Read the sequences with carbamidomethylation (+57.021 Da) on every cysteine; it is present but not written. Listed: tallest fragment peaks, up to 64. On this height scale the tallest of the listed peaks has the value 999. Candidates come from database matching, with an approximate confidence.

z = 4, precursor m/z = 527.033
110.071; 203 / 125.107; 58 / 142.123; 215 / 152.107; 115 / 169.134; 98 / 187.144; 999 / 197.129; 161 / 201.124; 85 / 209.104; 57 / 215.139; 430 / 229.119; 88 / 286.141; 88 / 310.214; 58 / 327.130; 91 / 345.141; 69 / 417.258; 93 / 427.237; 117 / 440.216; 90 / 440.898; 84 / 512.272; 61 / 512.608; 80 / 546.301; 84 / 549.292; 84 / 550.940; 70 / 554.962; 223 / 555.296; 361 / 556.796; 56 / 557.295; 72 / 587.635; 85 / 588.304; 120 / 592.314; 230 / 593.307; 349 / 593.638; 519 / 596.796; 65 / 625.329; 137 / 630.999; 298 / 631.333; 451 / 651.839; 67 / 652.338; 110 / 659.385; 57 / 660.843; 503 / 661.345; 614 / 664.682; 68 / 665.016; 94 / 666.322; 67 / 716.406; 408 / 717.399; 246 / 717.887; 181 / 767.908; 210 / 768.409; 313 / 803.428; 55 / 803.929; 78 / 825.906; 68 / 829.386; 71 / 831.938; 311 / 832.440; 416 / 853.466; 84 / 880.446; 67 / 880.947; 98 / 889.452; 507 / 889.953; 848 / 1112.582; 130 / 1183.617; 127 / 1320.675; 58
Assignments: none made
Match: none found

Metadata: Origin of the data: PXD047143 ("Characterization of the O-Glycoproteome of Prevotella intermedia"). The sample comes from Prevotella intermedia ATCC 25611 = DSM 20706. Recorded for this sample: strain: ATCC 25611. Enzyme used for proteolysis: trypsin. Instrument: Orbitrap Fusion Lumos.